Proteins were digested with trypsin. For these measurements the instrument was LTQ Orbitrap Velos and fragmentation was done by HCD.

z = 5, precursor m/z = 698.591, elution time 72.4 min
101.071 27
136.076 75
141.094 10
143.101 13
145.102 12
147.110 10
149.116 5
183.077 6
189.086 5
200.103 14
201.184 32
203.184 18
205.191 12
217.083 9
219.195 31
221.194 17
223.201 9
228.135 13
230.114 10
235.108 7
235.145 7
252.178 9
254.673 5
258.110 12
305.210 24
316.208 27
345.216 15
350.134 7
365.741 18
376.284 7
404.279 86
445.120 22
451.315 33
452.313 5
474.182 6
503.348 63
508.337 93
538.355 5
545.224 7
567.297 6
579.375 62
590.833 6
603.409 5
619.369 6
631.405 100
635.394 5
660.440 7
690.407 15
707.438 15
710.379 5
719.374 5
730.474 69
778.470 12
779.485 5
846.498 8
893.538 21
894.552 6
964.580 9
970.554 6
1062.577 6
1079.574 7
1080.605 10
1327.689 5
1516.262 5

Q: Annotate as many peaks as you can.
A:
451.315	y1
508.337	y2
254.673	y2²⁺
579.375	y3
707.438	y4
778.470	y5
404.279	b1
503.348	b2
631.405	b3
730.474	b4
893.538	b5
964.580	b6
690.407	y4-NH3
1062.577	b7-NH3
376.284	a1
603.409	a3
189.086	internal DT-CO
200.103	internal AQ
217.083	internal DT
228.135	internal VQ
230.114	internal TQ
235.108	internal YA
258.110	internal QE
350.134	internal YAD
474.182	internal DTQE
619.369	internal K(itraq8)AD
660.440	internal NLK(itraq8)
101.071	imm(Q)
136.076	imm(Y)
305.210	whole tag
452.313	y1+i
779.485	y5+i
894.552	b5+i

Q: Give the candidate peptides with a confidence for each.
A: (itraq8)-VVQVYADTQEINLK(itraq8)ADSEVAQAGK(itraq8)
ID confidence: 99%
Lower-ranked matches: none

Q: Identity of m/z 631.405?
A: The ion observed at m/z 631.405 is b3. It represents the first 3 residues (VVQ), charge 1+.